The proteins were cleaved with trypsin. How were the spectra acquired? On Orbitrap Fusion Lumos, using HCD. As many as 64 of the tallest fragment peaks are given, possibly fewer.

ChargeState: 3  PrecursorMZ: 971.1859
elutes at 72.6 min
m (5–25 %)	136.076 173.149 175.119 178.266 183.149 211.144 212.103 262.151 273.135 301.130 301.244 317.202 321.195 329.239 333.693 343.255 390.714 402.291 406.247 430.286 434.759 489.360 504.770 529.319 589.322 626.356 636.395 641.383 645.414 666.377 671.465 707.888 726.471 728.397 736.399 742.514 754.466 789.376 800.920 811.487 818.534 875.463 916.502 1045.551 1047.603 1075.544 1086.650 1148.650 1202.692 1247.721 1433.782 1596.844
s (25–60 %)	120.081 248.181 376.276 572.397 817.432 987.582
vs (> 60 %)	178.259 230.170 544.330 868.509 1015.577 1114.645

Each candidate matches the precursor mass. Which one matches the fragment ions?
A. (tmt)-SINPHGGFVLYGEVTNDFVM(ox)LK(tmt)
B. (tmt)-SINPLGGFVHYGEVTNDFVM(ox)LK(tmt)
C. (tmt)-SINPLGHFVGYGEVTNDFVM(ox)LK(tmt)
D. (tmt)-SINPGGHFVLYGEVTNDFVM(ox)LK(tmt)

Answer: B

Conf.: confident, 99%
Fragment matches: cleaved tag = 230.170; b8 = 1015.577; b3 = 544.330; b9 = 1114.645; b7 = 868.509; y1 = 376.276; Imm-F = 120.081; y3-CH4SO = 572.397; a8 = 987.582; b2 = 430.286; b1 = 317.202; b6 = 811.487; y5-CH4SO = 818.534; y2 = 489.360; b10++ = 626.356; Imm-Y = 136.076; b5 = 754.466; y4-CH4SO = 671.465; y8-CH4SO = 1148.650; a9 = 1086.650; b13++ = 800.920; a2 = 402.291; internal HY-CO = 273.135; y11-CH4SO = 1433.782; internal NP = 212.103; internal HY = 301.130; a5 = 726.471; b4 = 641.383; y9-CH4SO = 1247.721; y3 = 636.395; b12++ = 736.399; y12-CH4SO = 1596.844; internal PL-CO = 183.149; b11++ = 707.888; internal PL = 211.144; y7-CH4SO = 1047.603